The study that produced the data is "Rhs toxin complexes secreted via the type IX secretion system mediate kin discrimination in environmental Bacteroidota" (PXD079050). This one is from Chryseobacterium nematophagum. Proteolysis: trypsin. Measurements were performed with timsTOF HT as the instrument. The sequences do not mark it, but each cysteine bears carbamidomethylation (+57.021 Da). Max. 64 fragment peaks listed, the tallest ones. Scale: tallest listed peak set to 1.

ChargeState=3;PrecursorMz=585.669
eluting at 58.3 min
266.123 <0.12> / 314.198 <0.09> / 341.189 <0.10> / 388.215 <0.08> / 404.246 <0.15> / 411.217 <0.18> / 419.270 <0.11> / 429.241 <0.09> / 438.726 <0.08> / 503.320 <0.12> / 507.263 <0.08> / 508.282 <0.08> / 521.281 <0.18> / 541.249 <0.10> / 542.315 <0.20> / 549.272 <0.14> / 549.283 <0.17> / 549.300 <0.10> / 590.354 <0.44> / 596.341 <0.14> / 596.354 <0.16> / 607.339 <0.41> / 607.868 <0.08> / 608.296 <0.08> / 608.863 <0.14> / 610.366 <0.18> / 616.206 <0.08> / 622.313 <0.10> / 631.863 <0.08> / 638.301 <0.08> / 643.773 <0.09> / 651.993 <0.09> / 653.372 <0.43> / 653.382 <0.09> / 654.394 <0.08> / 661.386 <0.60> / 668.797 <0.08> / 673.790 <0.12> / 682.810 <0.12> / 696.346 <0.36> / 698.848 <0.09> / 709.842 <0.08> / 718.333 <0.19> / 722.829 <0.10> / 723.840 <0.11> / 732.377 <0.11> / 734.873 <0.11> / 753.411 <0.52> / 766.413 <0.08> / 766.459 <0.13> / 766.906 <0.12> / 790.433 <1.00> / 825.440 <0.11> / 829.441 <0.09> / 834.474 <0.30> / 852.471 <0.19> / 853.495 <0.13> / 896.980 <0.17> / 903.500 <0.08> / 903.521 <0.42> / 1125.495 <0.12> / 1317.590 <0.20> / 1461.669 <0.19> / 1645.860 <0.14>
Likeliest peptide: ELSVIPNVIEASVISGK (0.99)
Modifications: none
Molecular formula: C78H135N19O26
Backbone bonds with an ion: 9 of 16
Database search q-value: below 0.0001
From protein: AsnC family transcriptional regulator (D1631_15395, A0A3M7TJD9)
Order taken from the database: E1-V4, P6-N7, I14-K17
Annotation:
404.25 y4
411.22 b4-H2O
429.24 b4
503.32 y5
542.32 b5
590.35 y6
607.34 y12^2+
661.39 y7
753.41 b7
790.43 y8
834.47 b8-H2O
852.47 b8
903.52 y9